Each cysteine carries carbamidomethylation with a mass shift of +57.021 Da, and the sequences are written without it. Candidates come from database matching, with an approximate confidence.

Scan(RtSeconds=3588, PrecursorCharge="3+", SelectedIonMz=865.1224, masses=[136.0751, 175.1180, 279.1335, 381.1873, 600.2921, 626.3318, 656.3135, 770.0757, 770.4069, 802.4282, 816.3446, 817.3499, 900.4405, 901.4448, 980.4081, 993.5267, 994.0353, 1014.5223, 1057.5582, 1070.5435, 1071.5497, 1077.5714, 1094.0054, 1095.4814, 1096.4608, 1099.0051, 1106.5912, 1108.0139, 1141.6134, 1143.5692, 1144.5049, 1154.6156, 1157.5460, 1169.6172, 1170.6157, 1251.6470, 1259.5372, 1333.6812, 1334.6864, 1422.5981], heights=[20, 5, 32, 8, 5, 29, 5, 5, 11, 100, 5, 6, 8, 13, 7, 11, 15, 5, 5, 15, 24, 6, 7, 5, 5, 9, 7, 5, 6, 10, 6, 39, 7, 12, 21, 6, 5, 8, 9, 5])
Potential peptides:
#1 TSPPGPAPGPGLALEPPPGLASWRDR (confidence 60%)
#2 other (confidence 40%)
Precursor neutral mass: 2592.345 Da
Interpreted peaks: 175.1180 y1, 626.3318 y11²⁺, 770.0757 y23³⁺, 770.4069 y23³⁺ isotope, 802.4282 y24³⁺, 993.5267 y19²⁺, 994.0353 y19²⁺ isotope, 1057.5582 y9, 1077.5714 y21²⁺, 1154.6156 y10, 1251.6470 y11

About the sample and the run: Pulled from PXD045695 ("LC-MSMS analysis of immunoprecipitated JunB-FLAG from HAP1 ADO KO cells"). The sample is from Homo sapiens. Experimental condition: strain: HAP1; material: cells; genotype: ADO knockout, transfected with JUNB-FLAG plasmid; health: chronic myelogenous leukemia derived cell line; treatment: non-targeting control siRNA; dose: 25 nM siRNA; medium: IMDM; extract: JUNB-FLAG immunoprecipitation (Flag-Trap), Arg-C digest. Spectra were acquired by HCD fragmentation; the instrument was Orbitrap Eclipse.